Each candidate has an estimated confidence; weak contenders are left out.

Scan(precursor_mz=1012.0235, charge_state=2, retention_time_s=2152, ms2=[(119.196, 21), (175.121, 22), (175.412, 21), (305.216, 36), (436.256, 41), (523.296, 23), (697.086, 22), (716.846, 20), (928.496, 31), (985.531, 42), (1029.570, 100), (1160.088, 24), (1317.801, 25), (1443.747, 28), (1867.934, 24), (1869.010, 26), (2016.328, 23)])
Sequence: [+304.2071]-MSGPTTDTPAAIQIC[+57.0215]R (90%)
Chemical formula: C78[13C]7H144N22[15N]2O28S2
Monoisotopic mass: 2022.0199 Da
Precursor mass error: +6.2 ppm
Backbone bonds with an ion: 6 of 15
Measured neutral mass: 2022.032 Da
Residues the ladder does not order: P4-D7, P9-C15
Ion assignments:
* 175.121 = y1 +R
* 928.496 = y8
* 1029.570 = y9 +T
* 1443.747 = y13
* 436.256 = b1 +[+304.2071]-M
* 523.296 = b2 +S
* 305.216 = cleaved tag

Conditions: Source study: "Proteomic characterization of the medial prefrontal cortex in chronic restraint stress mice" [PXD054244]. The sample originates from Mus musculus. Sample conditions: material: medial prefrontal cortex. The protease here was trypsin. Which instrument? Orbitrap Fusion Lumos.